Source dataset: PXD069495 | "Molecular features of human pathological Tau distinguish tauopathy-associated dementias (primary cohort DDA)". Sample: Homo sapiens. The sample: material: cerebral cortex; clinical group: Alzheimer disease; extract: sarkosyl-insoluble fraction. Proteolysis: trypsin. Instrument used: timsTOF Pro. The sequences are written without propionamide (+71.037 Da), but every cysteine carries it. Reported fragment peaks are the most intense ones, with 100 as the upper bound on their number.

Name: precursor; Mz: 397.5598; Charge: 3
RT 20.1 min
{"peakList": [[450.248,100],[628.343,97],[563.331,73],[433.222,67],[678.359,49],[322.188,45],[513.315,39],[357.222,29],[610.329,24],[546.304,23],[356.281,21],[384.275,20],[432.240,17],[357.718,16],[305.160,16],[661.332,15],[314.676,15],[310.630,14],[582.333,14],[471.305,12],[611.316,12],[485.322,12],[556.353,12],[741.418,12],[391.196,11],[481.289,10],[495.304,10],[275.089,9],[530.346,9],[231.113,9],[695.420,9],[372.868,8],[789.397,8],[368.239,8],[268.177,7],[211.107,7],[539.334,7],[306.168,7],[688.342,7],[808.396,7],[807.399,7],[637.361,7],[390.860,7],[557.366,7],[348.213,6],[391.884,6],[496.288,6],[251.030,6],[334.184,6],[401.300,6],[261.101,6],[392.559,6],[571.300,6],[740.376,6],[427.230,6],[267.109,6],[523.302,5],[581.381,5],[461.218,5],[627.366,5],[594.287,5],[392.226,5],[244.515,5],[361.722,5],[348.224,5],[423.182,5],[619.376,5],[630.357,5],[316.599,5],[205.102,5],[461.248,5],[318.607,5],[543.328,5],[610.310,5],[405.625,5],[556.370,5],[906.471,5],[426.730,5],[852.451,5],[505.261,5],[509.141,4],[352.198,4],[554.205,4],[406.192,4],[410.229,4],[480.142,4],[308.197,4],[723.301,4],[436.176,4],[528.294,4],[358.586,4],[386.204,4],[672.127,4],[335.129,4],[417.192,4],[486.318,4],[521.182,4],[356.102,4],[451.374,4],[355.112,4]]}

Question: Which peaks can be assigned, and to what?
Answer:
322.188	y2 +FR
450.248	y3 +Q
563.331	y4 +L
678.359	y5 +D
807.399	y6 +E
906.471	y7 +V
384.275	b3 +RKV
513.315	b4 +E
628.343	b5 +D
314.676	b5^2
741.418	b6 +L
305.160	y2-NH3
432.240	y3-H2O
433.222	y3-NH3
546.304	y4-NH3
661.332	y5-NH3
789.397	y6-H2O
268.177	b2-NH3
495.304	b4-H2O
496.288	b4-NH3
610.329	b5-H2O
611.316	b5-NH3
852.451	b7-NH3
426.730	b7-NH3^2
356.281	a3
485.322	a4
391.884	precursor-NH3^3
808.396	y6 iso1

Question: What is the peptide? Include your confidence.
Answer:
#1 RKVEDLQFR, 0.99